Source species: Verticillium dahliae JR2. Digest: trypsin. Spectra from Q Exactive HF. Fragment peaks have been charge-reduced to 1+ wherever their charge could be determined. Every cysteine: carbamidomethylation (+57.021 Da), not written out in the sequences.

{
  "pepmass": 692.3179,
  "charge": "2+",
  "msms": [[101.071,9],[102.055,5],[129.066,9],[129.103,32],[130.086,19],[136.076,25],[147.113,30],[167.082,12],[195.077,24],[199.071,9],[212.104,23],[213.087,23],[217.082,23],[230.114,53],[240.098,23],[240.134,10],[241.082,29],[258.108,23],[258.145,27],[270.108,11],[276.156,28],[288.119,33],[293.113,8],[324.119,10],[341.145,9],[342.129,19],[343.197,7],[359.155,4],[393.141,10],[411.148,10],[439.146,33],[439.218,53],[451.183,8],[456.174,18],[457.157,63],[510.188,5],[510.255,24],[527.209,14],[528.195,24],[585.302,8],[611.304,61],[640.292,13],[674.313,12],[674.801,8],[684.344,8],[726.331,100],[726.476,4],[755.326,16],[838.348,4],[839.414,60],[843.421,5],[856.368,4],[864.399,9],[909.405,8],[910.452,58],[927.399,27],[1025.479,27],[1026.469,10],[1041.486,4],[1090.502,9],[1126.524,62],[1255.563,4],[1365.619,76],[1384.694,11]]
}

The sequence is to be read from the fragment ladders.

The precursor is at m/z 692.3179, its charge is 2+, and its neutral mass is 1382.621 Da.

y series from the C-terminal end, starting value H2O + H+ (19.018):
y1 147.113: +128.095 = K
y2 276.156: +129.043 = E
y3 439.218: +163.062 = Y
y4 510.255: +71.037 = A
y5 611.304: +101.049 = T
y6 726.331: +115.027 = D
y7 839.414: +113.083 = L/I
y8 910.452: +71.038 = A
y9 1025.479: +115.027 = D
y10 1126.524: +101.045 = T
y11 1255.563: +129.039 = E
Remaining mass between the last y ion and MH+: 128.07 = Q

Reading from the N-terminal end, the b series starts at a proton (1.007):
b2 258.108: +257.101 = perhaps A + W, or C(+57.02) + P, or E + Q (order unknown)
b3 359.155: +101.047 = T

Answer: the peptide is QETDAIDTAYEK, with calculated mass 1382.620 Da. Telling L from I takes more than these masses.

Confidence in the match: near certain
Assignments:
- a1, 101.07
- immonium E, 102.06
- y1-18, 129.10
- y1-17, 130.09
- immonium Y, 136.08
- y1, 147.11
- int(TD-18), 199.07
- int(TD), 217.08
- a2, 230.11
- b2-18, 240.10
- b2-17, 241.08
- b2, 258.11
- y2-18, 258.15
- int(TDA-18), 270.11
- y2, 276.16
- int(TDA), 288.12
- int(YE), 293.11
- b3-18, 341.15
- b3-17, 342.13
- b3, 359.16
- y3, 439.22
- int(DTAY), 451.18
- b4-18, 456.17
- b4-17, 457.16
- y4, 510.26
- b5-18, 527.21
- b5-17, 528.20
- y5, 611.30
- b6-18, 640.29
- y6, 726.33
- b7-18, 755.33
- y7, 839.41
- b8-18, 856.37
- y8, 910.45
- b9-18, 927.40
- y9, 1025.48
- y10, 1126.52
- y11, 1255.56